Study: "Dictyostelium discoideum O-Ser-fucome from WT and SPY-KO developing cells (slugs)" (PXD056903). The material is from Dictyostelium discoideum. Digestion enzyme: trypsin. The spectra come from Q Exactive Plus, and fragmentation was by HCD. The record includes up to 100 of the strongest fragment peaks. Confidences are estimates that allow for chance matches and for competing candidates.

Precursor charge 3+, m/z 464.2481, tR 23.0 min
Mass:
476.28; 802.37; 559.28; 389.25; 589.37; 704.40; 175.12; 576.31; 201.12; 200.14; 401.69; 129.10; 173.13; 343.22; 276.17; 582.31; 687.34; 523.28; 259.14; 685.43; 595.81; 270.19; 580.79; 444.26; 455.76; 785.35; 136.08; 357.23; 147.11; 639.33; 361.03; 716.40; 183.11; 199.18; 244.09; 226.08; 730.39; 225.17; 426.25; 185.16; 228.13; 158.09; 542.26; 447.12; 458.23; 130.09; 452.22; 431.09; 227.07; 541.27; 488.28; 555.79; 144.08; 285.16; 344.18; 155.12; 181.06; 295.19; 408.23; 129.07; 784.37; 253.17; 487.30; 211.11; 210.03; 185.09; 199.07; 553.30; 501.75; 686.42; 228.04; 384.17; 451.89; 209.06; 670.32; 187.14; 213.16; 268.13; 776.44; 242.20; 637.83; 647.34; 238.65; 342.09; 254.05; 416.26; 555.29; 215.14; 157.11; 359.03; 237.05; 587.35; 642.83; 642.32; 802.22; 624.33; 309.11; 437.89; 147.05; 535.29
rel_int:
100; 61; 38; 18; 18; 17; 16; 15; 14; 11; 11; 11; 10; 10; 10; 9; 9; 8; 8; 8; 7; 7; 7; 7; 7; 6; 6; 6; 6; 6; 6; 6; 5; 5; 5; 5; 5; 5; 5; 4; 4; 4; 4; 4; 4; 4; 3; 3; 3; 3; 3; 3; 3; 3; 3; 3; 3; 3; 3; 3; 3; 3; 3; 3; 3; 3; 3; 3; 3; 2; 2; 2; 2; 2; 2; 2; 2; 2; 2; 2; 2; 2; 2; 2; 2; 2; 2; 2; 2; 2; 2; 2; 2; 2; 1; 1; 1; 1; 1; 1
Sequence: RLSSDQDISLTR - 0.99
Molecular formula: C56H99N19O22
Monoisotopic mass: 1389.7212 Da
Error: +0.9 ppm
Bonds covered: 10 of 11
Source protein: Uncharacterized transmembrane protein SSD449 (DDB_G0285345, Q54ND0)
Position in protein: 29-40
Precursor neutral mass: 1389.722 Da
Residues whose order the peaks leave open: R1-L2
Annotated peaks: 175.12 [y1]; 276.17 [y2]; 389.25 [y3]; 476.28 [y4]; 238.65 [y4++]; 589.37 [y5]; 295.19 [y5++]; 704.40 [y6]; 270.19 [b2]; 357.23 [b3]; 444.26 [b4]; 559.28 [b5]; 687.34 [b6]; 344.18 [b6++]; 802.37 [b7]; 401.69 [b7++]; 458.23 [b8++]; 501.75 [b9++]; 157.11 [y1-H2O]; 158.09 [y1-NH3]; 259.14 [y2-NH3]; 253.17 [b2-NH3]; 426.25 [b4-H2O]; 541.27 [b5-H2O]; 542.26 [b5-NH3]; 670.32 [b6-NH3]; 785.35 [b7-NH3]; 242.20 [a2]; 416.26 [a4]; 173.13 [int LS-CO]; 183.11 [int LS-H2O]; 187.14 [int LT-CO]; 201.12 [int LS]; 215.14 [int LT]; 244.09 [int DQ]